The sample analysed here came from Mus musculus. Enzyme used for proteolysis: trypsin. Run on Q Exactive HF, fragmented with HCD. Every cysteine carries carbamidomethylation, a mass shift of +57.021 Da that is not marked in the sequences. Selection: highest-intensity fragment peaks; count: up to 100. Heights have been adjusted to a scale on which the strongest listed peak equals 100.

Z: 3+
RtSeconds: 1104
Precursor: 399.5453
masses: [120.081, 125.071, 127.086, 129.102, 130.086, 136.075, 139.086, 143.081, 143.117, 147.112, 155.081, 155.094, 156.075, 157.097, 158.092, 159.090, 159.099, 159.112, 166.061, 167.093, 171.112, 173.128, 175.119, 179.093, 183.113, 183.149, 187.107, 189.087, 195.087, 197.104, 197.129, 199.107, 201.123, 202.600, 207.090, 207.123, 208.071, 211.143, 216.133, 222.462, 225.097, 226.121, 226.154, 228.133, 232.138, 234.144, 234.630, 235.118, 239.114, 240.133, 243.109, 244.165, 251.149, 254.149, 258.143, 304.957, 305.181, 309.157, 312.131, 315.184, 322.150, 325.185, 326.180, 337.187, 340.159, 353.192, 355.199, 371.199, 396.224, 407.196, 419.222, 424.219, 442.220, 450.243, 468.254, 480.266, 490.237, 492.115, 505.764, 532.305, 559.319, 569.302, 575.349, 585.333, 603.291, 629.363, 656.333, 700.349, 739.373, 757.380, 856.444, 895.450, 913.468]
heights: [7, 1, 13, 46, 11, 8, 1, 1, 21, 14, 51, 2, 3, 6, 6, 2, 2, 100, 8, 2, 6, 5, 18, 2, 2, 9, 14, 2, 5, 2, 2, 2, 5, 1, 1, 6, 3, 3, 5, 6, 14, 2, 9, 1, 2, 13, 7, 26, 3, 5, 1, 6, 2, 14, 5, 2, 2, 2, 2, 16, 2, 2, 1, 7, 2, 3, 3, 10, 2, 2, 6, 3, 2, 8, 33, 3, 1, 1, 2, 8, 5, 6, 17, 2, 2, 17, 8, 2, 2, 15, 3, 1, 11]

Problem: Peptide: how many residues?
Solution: 12 residues in total.

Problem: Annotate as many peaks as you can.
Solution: a2 at 159.11, y1-H2O at 129.10, y4 at 468.25, y7 at 757.38, internal-VPG at 254.15, b2 at 187.11, y1 at 147.11, y2 at 234.14, y9 at 913.47, y1-NH3 at 130.09, y3 at 371.20, y4-H2O at 450.24, y6 at 656.33, y4²⁺ at 234.63, y5 at 569.30, internal-GVT at 258.14, internal-GVT-H2O at 240.13, y2-H2O at 216.13, y8 at 856.44, y3-H2O at 353.19, internal-PGVT at 355.20, internal-PHS at 322.15, y10²⁺ at 505.76, y7-H2O at 739.37

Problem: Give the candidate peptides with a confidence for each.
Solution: SVPGVTSTPHSK - very high

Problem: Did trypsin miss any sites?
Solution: No.

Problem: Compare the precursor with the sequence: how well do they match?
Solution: m/z (calc) = 399.5472; error = -4.7 ppm.

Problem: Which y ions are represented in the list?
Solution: y1, y2, y3, y4, y5, y6, y7, y8, y9 and y10.